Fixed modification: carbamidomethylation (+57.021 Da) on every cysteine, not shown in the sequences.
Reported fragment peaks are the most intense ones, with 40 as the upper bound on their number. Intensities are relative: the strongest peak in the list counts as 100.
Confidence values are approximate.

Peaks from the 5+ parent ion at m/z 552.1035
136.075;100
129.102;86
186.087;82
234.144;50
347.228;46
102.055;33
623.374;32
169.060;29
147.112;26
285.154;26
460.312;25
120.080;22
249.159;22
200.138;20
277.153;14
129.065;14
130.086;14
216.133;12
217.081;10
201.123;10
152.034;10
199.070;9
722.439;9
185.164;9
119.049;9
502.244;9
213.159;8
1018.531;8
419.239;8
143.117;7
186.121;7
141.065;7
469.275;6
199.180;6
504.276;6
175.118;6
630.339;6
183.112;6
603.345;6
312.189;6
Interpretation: GQVLAKPGSIKPHTQFESEVYILSK 90%
Mods: none; Elemental formula: C126H202N32O37; Mass error: -3.5 ppm; Neutral mass: 2755.481 Da; Stretches of unproven order: G1-Q2, L4-A5, K6-E19
Peaks accounted for: imm E at 102.06; imm F at 120.08; y(1)-H2O at 129.10; y(1)-NH3 at 130.09; imm Y at 136.08; y(1) at 147.11; b(2)-NH3 at 169.06; SI-H2O internal at 183.11; VL-CO internal at 185.16; b(2) at 186.09; ES-H2O internal at 199.07; AK internal at 200.14; SI internal at 201.12; VL internal at 213.16; y(2)-H2O at 216.13; ES internal at 217.08; y(2) at 234.14; YI-CO internal at 249.16; YI internal at 277.15; b(3) at 285.15; y(5)^2+ at 312.19; y(3) at 347.23; y(4) at 460.31; b(5) at 469.28; y(5) at 623.37; y(6) at 722.44

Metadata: Protein cleavage by trypsin. Spectra were recorded on Q Exactive HF using HCD fragmentation.